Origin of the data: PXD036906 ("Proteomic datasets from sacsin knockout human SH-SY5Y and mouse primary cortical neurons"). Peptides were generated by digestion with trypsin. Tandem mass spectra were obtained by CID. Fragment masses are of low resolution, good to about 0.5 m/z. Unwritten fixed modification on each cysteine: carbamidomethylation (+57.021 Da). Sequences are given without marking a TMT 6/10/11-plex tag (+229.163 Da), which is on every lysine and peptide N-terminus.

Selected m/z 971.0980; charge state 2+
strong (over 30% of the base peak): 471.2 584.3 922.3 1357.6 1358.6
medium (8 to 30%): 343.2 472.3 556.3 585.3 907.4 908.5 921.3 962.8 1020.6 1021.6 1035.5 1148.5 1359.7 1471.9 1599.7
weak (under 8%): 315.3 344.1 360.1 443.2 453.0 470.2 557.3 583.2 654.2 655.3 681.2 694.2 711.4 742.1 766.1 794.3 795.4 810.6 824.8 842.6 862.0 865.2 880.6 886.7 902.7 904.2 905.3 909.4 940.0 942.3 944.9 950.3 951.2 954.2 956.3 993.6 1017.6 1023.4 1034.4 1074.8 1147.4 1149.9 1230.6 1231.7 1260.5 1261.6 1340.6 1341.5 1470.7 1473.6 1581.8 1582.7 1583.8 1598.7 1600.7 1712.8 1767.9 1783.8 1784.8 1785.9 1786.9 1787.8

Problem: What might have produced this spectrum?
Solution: {"LQLPILLPLGGQFFR": 0.99}

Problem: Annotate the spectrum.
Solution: 711.4 y6; 921.3 y8; 1034.4 y9; 1147.4 y10; 1357.6 y12; 1470.7 y13; 1598.7 y14; 343.2 b1; 471.2 b2; 584.3 b3; 794.3 b5; 907.4 b6; 1020.6 b7; 904.2 y8-NH3; 443.2 a2; 556.3 a3; 962.8 precursor-NH3^2+; 472.3 b2 isotope; 585.3 b3 isotope

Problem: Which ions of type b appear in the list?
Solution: b1, b2, b3, b5, b6 and b7.